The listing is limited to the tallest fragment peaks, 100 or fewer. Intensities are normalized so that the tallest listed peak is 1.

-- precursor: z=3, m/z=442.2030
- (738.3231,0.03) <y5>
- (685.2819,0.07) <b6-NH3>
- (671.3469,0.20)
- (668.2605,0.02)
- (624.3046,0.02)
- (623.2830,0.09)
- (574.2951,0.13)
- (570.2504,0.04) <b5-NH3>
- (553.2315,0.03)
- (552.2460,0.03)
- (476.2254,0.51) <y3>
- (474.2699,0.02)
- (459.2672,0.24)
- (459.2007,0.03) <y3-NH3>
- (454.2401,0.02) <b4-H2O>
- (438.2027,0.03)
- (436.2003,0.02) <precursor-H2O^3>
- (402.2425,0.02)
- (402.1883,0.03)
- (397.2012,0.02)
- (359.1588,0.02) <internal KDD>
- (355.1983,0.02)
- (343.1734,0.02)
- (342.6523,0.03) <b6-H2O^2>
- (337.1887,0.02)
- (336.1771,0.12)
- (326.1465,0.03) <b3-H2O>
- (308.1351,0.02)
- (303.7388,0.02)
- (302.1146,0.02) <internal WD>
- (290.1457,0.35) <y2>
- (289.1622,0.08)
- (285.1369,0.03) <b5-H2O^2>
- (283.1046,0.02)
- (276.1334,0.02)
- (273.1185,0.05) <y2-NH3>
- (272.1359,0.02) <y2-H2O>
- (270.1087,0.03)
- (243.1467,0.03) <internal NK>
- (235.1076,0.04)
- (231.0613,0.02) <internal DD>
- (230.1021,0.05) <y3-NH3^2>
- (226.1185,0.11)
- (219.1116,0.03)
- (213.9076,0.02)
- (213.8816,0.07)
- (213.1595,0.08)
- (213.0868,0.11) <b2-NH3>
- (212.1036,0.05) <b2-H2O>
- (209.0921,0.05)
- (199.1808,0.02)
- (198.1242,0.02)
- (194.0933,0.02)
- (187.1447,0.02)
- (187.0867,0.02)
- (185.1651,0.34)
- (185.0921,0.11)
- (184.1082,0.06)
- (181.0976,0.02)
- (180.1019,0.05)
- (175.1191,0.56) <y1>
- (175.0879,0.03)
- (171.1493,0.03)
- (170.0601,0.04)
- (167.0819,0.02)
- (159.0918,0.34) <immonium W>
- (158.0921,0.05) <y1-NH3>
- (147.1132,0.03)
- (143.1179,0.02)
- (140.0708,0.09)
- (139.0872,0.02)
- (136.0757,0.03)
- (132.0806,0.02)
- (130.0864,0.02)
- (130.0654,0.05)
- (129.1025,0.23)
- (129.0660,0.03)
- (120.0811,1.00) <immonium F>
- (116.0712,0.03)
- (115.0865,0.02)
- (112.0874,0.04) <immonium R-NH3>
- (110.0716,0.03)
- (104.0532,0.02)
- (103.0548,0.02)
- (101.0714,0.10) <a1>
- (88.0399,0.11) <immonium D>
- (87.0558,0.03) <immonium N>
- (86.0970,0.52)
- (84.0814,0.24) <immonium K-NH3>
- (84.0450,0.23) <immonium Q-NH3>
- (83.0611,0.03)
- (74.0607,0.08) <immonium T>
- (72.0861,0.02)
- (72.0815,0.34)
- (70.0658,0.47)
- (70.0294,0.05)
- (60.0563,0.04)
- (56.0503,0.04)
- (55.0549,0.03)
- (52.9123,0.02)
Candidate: QTNKDDFWDR (99%)
Formula: C57H81N17O20
Precursor mass error: +2.1 ppm
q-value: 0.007
Order taken from the database: Q1-D5, D6-F7

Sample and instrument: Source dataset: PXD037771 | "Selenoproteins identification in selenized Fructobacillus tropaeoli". Biological source: Fructobacillus tropaeoli. Experimental condition: strain: CRL 2034; material: cell-free extract; medium: MRSf; time: 24 h growth; extract: size-exclusion chromatography selenium peak fraction, trypsin digest. Digestion enzyme: trypsin. The spectra come from Q Exactive HF, and fragmentation was by HCD.